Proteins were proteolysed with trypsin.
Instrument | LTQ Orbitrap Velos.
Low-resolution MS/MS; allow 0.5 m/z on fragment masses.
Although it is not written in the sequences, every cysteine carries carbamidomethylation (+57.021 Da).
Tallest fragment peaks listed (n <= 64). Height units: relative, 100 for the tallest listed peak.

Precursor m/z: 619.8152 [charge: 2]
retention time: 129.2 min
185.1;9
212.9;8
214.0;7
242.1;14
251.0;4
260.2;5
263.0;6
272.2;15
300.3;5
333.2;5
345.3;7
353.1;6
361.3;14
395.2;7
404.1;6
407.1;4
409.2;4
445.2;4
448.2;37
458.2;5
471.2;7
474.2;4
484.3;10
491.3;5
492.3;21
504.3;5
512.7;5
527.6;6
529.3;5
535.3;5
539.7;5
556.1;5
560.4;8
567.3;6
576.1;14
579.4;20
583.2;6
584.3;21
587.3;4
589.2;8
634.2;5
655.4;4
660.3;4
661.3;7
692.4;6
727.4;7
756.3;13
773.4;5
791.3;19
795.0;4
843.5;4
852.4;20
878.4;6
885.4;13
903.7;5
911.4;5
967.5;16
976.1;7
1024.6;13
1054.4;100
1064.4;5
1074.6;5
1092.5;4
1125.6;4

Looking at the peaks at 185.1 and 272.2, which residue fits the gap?
Between the peaks lies a gap of 87.1, matching serine (S), for which the residue mass is 87.0.

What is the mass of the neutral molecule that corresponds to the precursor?
Taking the proton mass 1.00728 off the m/z and then multiplying by 2 gives 1237.616 Da.

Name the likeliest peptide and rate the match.
AISDCLMSTLK - 99%

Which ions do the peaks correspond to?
{"b2": 185.1, "y2-H2O": 242.1, "y2": 260.2, "b3": 272.2, "y3": 361.3, "y4": 448.2, "y8(2+)": 484.3, "b5-H2O": 529.3, "y5": 579.4, "y10(2+)": 584.3, "b6": 660.3, "y6": 692.4, "b7-H2O": 773.4, "b7": 791.3, "y7": 852.4, "b8": 878.4, "y8": 967.5, "y9": 1054.4, "b10-H2O": 1074.6, "b10": 1092.5}

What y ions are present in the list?
y2, y3, y4, y5, y6, y7, y8, y9 and y10.